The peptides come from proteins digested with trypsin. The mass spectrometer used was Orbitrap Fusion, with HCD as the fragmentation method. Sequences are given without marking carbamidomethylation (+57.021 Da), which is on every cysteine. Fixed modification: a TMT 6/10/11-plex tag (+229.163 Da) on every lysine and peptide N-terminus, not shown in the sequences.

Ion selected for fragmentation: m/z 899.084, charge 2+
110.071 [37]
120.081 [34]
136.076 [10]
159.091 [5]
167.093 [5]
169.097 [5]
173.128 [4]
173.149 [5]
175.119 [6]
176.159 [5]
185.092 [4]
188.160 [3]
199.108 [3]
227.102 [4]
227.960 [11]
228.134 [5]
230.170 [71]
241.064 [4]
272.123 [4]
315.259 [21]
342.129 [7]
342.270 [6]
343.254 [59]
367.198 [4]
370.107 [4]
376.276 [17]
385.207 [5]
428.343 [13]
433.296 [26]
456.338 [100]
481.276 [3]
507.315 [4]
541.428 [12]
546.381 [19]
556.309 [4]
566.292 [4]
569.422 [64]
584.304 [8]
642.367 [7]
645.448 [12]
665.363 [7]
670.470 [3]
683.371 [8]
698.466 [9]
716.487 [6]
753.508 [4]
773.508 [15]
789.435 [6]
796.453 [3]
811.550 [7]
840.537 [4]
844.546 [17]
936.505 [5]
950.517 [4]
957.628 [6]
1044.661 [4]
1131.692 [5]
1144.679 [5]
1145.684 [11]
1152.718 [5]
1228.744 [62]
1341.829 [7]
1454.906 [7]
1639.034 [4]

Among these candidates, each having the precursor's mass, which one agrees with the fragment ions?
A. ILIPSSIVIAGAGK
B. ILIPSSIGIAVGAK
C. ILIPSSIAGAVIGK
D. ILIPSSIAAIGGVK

Select C (ILIPSSIAGAVIGK). b and y ions matched in the spectrum: 14 for A, 13 for B, 19 for C and 14 for D.

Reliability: 99%
Marked peaks:
376.276 y1
433.296 y2
546.381 y3
645.448 y4
716.487 y5
773.508 y6
844.546 y7
957.628 y8
1044.661 y9
1131.692 y10
1228.744 y11
1341.829 y12
1454.906 y13
343.254 b1
456.338 b2
569.422 b3
753.508 b5
840.537 b6
1152.718 b10
315.259 a1
428.343 a2
541.428 a3
185.092 internal-PS
228.134 internal-GAV
272.123 internal-PSS
385.207 internal-IPSS
230.170 whole tag